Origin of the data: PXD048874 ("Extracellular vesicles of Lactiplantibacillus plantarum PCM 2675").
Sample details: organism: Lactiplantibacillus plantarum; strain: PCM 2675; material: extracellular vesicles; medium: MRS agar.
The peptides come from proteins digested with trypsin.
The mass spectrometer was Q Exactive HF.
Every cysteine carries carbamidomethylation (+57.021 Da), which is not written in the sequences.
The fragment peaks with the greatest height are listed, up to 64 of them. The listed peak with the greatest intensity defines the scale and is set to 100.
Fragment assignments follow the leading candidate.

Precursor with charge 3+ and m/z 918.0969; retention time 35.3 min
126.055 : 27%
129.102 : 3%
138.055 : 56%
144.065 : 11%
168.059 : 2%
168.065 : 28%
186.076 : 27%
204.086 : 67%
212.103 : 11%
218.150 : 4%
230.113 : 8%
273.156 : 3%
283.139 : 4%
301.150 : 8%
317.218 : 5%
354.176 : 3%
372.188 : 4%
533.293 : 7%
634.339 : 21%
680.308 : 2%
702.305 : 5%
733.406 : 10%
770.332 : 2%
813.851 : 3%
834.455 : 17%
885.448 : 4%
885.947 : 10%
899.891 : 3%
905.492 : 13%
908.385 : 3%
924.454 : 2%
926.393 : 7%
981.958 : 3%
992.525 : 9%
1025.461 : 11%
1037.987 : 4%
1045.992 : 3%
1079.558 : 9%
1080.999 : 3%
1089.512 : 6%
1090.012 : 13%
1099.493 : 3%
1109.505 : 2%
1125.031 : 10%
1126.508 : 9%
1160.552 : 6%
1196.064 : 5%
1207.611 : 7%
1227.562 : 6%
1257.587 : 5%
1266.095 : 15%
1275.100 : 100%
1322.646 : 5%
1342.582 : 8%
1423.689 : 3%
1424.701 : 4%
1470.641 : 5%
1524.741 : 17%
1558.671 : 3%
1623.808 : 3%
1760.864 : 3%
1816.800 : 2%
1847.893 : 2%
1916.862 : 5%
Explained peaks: 129.102 is y1-H2O, 138.055 is oxonium HexNAc fragment, 144.065 is oxonium HexNAc fragment, 168.065 is oxonium HexNAc-2H2O, 186.076 is oxonium HexNAc-H2O, 204.086 is oxonium HexNAc, 212.103 is b3-H2O, 218.150 is y2, 230.113 is b3, 273.156 is a4, 283.139 is b4-H2O, 301.150 is b4, 317.218 is y3, 354.176 is b5-H2O, 372.188 is b5, 533.293 is y5, 634.339 is y6, 702.305 is b8, 733.406 is y7, 770.332 is b16-H2O 2+, 813.851 is b17-H2O 2+, 834.455 is y8, 899.891 is b19-H2O 2+, 905.492 is y9, 908.385 is b10-H2O, 924.454 is y18 2+, 926.393 is b10, 981.958 is y19 2+, 992.525 is y10, 1025.461 is b11, 1045.992 is y20 2+, 1079.558 is y11, 1080.999 is y21-NH3 2+, 1089.512 is y21 2+, 1090.012 is y21 2+ iso1, 1125.031 is y22 2+, 1126.508 is b12, 1160.552 is y23 2+, 1196.064 is y24 2+, 1207.611 is y12, 1227.562 is b13, 1275.100 is Y0 2+, 1322.646 is y13, 1342.582 is b14, 1423.689 is y14, 1424.701 is y14 iso1, 1470.641 is b15, 1524.741 is y15, 1623.808 is y16, 1760.864 is y17, 1816.800 is b19, 1847.893 is y18
Shortlist:
- ASAAASQDSHVTTDQSSATVTSEVAK + O-linked sugar of composition HexNAc1 (+203.079 Da) (site open) [good]
Observed mass: 2751.269 Da